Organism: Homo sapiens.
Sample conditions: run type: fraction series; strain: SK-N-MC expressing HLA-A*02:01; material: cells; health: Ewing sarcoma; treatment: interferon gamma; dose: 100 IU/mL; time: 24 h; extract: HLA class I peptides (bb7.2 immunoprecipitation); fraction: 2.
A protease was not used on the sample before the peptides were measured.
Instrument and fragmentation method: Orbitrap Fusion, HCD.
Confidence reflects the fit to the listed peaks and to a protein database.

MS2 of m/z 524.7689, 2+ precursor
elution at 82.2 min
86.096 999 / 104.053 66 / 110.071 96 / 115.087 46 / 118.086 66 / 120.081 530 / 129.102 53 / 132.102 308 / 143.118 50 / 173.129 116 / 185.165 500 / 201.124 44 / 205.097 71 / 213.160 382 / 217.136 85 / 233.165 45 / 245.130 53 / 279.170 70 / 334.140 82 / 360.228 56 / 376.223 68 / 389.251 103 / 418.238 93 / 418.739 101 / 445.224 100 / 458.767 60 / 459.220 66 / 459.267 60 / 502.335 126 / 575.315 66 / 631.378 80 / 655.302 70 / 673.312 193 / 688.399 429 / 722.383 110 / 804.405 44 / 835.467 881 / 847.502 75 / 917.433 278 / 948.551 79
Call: MLFHGSPFI
Probability: 98%
Modifications: none
Formula: C51H73N11O11S
Precursor mass error: +2.0 ppm
Matched intensity: 43%
Protein match: Poly [ADP-ribose] polymerase tankyrase-1 (TNKS, O95271)
Protein positions: 1181-1189
Species: Homo sapiens
Observed mass: 1047.523 Da
Ion assignments: y1 132.102 | y2 279.170 | y3 376.223 | y7 804.405 | b2 245.130 | b6 673.312 | b8 917.433 | b8²⁺ 459.220 | b6-H2O 655.302 | a2 217.136 | immonium L/I 86.096 | immonium M 104.053 | immonium H 110.071 | immonium F 120.081
Apparently also in the isolation window: VLFGEITRL [z=2] - b2 213.160 | b3 360.228 | y3 389.251 | y4 502.335 | y5 631.378 | y6 688.399 | y7 835.467 | y8 948.551